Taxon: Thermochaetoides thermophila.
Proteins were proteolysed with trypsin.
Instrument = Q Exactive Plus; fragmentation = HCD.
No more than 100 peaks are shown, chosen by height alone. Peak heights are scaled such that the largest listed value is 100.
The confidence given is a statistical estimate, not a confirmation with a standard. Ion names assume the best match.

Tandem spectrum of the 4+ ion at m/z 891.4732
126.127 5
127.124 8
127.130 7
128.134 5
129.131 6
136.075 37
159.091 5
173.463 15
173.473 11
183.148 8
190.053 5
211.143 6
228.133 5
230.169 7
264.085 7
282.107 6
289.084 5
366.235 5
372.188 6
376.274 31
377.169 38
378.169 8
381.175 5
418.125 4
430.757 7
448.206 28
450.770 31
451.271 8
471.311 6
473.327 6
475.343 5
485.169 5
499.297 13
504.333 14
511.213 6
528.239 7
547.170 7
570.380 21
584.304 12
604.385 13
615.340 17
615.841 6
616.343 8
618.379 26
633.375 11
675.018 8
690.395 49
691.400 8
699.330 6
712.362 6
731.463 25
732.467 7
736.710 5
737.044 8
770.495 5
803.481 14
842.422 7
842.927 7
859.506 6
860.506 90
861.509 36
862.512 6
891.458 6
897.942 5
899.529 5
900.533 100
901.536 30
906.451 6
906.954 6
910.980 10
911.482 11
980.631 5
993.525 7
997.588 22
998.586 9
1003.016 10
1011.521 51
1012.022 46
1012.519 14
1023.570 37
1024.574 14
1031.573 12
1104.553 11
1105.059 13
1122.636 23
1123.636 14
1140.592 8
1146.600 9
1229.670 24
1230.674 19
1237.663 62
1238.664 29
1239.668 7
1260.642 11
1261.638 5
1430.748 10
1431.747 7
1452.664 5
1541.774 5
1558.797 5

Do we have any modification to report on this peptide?
Yes, specifically a TMT 6/10/11-plex tag on the N-terminus and a TMT 6/10/11-plex tag on K29.

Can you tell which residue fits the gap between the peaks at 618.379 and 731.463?
Between the peaks lies a gap of 113.084, matching leucine or isoleucine (L/I), for which the residue mass is 113.084.

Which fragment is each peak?
mz,ion
376.27,y1 +K(+229.16)
504.33,y2 +Q
633.38,y3 +E
690.40,y4 +G
803.48,y5 +L
900.53,y6 +P
450.77,y6++
1031.57,y7 +M
1146.60,y8 +D
1260.64,y9 +N
1430.75,y11 +GL
1558.80,y12 +Q
471.31,b3 +(+229.16)-GIA
618.38,b4 +F
731.46,b5 +L
860.51,b6 +E
1023.57,b7 +Y
1122.64,b8 +V
1237.66,b9 +D
1541.77,y12-NH3
183.15,int PL-CO
211.14,int PL
228.13,int LN
372.19,int SNVA
584.30,int PSVSNV
136.08,Imm-Y
230.17,tag ion
126.13,tag reporter
127.12,tag reporter
127.13,tag reporter
128.13,tag reporter
129.13,tag reporter
451.27,y6++ isotope
691.40,y4 isotope
732.47,b5 isotope
861.51,b6 isotope
862.51,b6 2nd isotope
901.54,y6 isotope
1024.57,b7 isotope
1123.64,b8 isotope
1238.66,b9 isotope
1239.67,b9 2nd isotope
1261.64,y9 isotope
1431.75,y11 isotope

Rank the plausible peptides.
(+229.16)-GIAFLEYVDPSVSNVAIQGLNDMPLGEQK(+229.16)
How sure: 0.99

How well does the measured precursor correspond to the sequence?
Computed m/z 891.4771, giving -4.4 ppm error.